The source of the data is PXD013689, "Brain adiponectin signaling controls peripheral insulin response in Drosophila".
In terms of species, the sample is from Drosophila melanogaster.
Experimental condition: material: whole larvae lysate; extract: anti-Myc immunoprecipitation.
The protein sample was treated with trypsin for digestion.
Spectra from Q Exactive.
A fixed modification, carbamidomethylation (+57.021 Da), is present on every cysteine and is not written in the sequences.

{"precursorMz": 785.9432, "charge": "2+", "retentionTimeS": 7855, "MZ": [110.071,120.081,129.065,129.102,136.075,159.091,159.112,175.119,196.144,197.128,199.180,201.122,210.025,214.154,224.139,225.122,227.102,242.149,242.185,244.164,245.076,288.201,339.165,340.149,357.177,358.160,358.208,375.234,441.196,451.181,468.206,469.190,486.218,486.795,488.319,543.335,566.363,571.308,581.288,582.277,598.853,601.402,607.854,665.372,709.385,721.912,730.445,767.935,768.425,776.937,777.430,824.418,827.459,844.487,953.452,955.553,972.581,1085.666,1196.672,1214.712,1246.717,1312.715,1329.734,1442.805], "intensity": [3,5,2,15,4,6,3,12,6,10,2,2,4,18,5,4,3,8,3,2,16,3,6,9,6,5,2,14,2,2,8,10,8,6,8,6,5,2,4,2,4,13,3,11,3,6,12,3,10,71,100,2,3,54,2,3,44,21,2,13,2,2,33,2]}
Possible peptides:
* QLDELKNELLSLR, probability 99%
Modified residues: none; Theoretical neutral mass: 1569.8726 Da; Bond coverage: 12 of 12; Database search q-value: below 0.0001; Neutral mass: 1569.872 Da
Fragment matches:
777.430  precursor-NH3 2+
776.937  precursor-H2O 2+
844.487  y7
972.581  y8
1329.734  y11
1085.666  y9
214.154  a2
245.076  int DE
375.234  y3
1214.712  y10
601.402  y5
175.119  y1
730.445  y6
665.372  y11 2+
469.190  b4-NH3
340.149  b3-NH3
488.319  y4
468.206  b4-H2O
486.218  b4
242.149  b2
721.912  y12 2+
339.165  b3-H2O
543.335  y9 2+
357.177  b3
486.795  y8 2+
224.139  b2-H2O
358.160  int LDE
225.122  b2-NH3
581.288  b5-H2O
598.853  y10-H2O 2+
709.385  b6-H2O
607.854  y10 2+
288.201  y2
242.185  int LK
955.553  y8-NH3
827.459  y7-NH3
201.122  int LS
582.277  b5-NH3
1312.715  y11-NH3
358.208  y3-NH3
953.452  b8-NH3
824.418  b7-NH3
1442.805  y12